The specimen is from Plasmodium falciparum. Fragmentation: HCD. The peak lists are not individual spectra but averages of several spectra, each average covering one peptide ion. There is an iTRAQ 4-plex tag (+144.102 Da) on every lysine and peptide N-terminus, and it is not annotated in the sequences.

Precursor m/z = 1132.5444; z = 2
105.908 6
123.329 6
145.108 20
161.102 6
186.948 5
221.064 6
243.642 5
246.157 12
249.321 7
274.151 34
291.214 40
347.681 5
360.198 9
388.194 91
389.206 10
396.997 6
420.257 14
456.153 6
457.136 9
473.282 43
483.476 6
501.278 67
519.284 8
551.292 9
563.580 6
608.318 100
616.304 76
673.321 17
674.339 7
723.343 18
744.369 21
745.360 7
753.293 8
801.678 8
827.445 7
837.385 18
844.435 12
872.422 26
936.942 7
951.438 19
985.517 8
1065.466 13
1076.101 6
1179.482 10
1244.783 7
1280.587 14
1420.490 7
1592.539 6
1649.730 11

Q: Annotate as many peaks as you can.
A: 291.214 -> y1 +K | 420.257 -> y2 +E | 551.292 -> y3 +M | 608.318 -> y4 +G | 723.343 -> y5 +D | 837.385 -> y6 +N | 951.438 -> y7 +N | 1065.466 -> y8 +N | 274.151 -> b1 +E | 388.194 -> b2 +N | 501.278 -> b3 +I | 246.157 -> a1 | 360.198 -> a2 | 473.282 -> a3 | 145.108 -> tag ion

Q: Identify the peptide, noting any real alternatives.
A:
#1 ENINGAQLTNNNNDGMEK, probability 99%